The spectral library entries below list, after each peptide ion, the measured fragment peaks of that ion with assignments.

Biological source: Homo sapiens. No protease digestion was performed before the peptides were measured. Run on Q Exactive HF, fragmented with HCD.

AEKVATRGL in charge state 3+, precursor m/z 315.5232
[70.07,10]; [72.08,24] Imm-V; [74.06,5] Imm-T; [78.78,3]; [84.05,6] Imm-E-H2O
[84.08,27] Imm-K-NH3; [86.10,24] Imm-L/I; [87.06,3]; [90.95,4]; [91.05,4]
[102.06,13] Imm-E; [105.94,3]; [114.09,3] y1-H2O; [114.10,5]; [116.07,4]
[120.08,5]; [129.06,3]; [129.10,100]; [132.10,3] y1; [139.09,3]
[143.12,6]; [144.96,3]; [149.06,4]; [151.10,9]; [155.08,8]
[155.12,4]; [159.12,7]; [163.10,5]; [170.99,4]; [171.11,3] y2-H2O
[173.09,21] a2; [173.13,4]; [183.15,6]; [189.12,3] y2; [197.13,3]
[200.01,4]; [200.63,15]; [201.09,9] b2; [203.13,5]; [205.99,4]
[208.02,3]; [211.14,26]; [212.99,6]; [213.00,2]; [213.64,4]
[213.92,3]; [216.10,4]; [217.99,5]; [222.12,8]; [223.06,8]
[225.04,4]; [226.03,3]; [236.15,9]; [240.03,3]; [240.08,3]
[240.12,3]; [240.13,47]; [241.13,5]; [244.21,5]; [245.22,11]
[252.01,3]; [255.21,3]; [256.00,3]; [256.17,2]; [257.25,3]
[258.15,5]; [270.02,6]; [281.05,7]; [288.03,4]; [298.02,8]
[298.18,11]; [299.06,25]; [311.17,4] b3-H2O; [311.21,7]; [321.19,7]
[329.22,6]; [332.94,3]; [333.19,3]; [333.86,4]; [339.20,13] internal EKV-H2O
[345.22,13] y3; [357.21,9] internal EKV; [362.71,3]; [363.73,4] y7-H2O++; [364.23,7] y7-NH3++
[371.72,4]; [372.74,11] y7++; [400.26,3] a4; [404.23,4]; [405.25,2]
[410.24,5] b4-H2O; [419.25,5]; [428.26,33] b4; [437.26,4] y8++; [446.27,54] y4
[499.30,9] y5-H2O; [517.31,76] y5; [517.35,3]; [598.37,8] y6-H2O; [616.38,61] y6
Assignment confidence: 95%